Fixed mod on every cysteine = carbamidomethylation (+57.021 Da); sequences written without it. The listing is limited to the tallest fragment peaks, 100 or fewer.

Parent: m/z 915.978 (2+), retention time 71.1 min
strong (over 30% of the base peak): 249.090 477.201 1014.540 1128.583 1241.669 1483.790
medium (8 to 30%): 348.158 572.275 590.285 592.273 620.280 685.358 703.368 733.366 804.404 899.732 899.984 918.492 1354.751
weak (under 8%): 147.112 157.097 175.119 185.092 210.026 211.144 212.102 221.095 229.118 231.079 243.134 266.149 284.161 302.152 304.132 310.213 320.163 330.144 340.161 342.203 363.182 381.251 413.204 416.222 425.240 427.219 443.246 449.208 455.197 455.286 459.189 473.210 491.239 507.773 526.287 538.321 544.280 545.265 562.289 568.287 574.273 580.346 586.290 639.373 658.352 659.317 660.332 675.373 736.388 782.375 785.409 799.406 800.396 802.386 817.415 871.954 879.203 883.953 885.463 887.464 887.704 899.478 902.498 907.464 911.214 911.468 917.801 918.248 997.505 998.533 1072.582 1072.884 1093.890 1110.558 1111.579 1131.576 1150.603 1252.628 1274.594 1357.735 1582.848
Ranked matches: {"M[Oxidation]TVELINPIAIEQGMR": "99%"}
Modified residues: oxidation on M1
Calculated mass: 1829.9379 Da
Backbone bonds with an ion: 12 of 15
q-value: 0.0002
Protein: Elongation factor Tu (tuf, P74227)
Protein's organism: Synechocystis sp.
Order not fixed by the main ion series: M1-T2, P8-I9, G14-M15
Peak annotations: y1 175.12, b2-CH4SO 185.09, int PI 211.14, int NP 212.10, a2 221.10, int VE 229.12, b2-H2O 231.08, int EL 243.13, b2 249.09, b3-CH4SO 284.16, a3 320.16, b3-H2O 330.14, int VEL 342.20, b3 348.16, y3 363.18, b4-CH4SO 413.20, a4 449.21, int VELI 455.29, b4-H2O 459.19, b4 477.20, y4 491.24, y9²⁺ 507.77, b5-CH4SO 526.29, a5 562.29, b5-H2O 572.28, b5 590.29, y5 620.28, b6-CH4SO 639.37, a6 675.37, b6-H2O 685.36, b6 703.37, y6 733.37, b7-H2O 799.41, y7 804.40, b7 817.42, y8-H2O 899.48, precursor-NH3²⁺ 907.46, y9-NH3 997.51, y9 1014.54, y10 1128.58, y11 1241.67, y12 1354.75, y13 1483.79, y14 1582.85

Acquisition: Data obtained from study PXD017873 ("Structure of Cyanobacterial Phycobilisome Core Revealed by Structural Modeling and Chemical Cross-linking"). The analysed material came from Synechocystis sp. PCC 6803 substr. GT-S. The study aims to model the structure of the cyanobacterial phycobilisome core and its coupling to the photosystems. Isolated phycobilisome core preparations were cross-linked with an isotope-coded cross-linker, and the cross-links were identified by mass spectrometry. The cross-link restraints were combined with homology modeling. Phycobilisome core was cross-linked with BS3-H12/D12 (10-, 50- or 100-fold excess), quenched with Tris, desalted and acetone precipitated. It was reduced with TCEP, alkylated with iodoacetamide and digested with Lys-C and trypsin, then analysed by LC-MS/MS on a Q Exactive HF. Conditions of this sample: treatment: BS3 chemical cross-linking. Proteolytic enzyme: trypsin. MS/MS acquired on Q Exactive HF.